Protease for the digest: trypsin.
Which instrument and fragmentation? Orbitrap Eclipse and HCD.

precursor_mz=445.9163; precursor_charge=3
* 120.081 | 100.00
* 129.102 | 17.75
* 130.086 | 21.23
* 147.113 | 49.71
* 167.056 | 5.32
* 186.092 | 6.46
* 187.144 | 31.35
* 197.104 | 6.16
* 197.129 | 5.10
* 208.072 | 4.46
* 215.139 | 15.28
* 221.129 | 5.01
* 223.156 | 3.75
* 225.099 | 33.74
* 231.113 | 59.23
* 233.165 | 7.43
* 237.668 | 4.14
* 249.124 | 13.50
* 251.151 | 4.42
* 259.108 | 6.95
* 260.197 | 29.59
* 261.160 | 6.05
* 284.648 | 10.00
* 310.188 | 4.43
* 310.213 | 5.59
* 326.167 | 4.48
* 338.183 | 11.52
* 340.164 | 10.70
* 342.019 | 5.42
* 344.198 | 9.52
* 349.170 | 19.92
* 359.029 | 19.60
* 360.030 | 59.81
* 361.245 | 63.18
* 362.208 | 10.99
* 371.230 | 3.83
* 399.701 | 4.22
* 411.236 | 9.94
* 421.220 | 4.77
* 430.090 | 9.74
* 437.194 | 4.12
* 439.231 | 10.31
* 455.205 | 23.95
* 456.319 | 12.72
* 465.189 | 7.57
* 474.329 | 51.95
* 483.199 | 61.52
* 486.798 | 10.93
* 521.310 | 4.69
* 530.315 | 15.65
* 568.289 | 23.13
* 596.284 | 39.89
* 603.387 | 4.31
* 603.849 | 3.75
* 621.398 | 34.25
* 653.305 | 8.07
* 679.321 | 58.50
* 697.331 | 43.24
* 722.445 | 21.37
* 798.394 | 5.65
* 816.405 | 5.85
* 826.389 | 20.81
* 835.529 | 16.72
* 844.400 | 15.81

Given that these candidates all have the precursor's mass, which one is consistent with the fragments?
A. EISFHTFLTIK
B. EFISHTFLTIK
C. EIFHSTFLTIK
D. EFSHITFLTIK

Result: D, EFSHITFLTIK. In terms of matched b and y ions, the counts are 8 for A, 9 for B, 8 for C and 11 for D.

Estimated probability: 99%
Identified fragments:
| m/z | ion |
|---|---|
| 120.081 | Imm-F |
| 129.102 | y1-H2O |
| 130.086 | y1-NH3 |
| 147.113 | y1 |
| 187.144 | int. IT-CO |
| 197.104 | int. SH-CO |
| 197.129 | int. IT-H2O |
| 215.139 | int. IT |
| 223.156 | int. HI-CO |
| 225.099 | int. SH |
| 233.165 | int. FL-CO |
| 237.668 | y4++ |
| 249.124 | a2 |
| 251.151 | int. HI |
| 259.108 | b2-H2O |
| 260.197 | y2 |
| 261.160 | int. FL |
| 338.183 | int. SHI |
| 344.198 | int. ITF-H2O |
| 349.170 | b6-H2O++ |
| 361.245 | y3 |
| 362.208 | int. ITF |
| 439.231 | int. SHIT |
| 456.319 | y4-H2O |
| 474.329 | y4 |
| 483.199 | b4-H2O |
| 486.798 | y8++ |
| 521.310 | y9-H2O++ |
| 530.315 | y9++ |
| 596.284 | b5-H2O |
| 603.387 | y5-H2O |
| 603.849 | y10++ |
| 621.398 | y5 |
| 697.331 | b6-H2O |
| 722.445 | y6 |
| 835.529 | y7 |
| 844.400 | b7-H2O |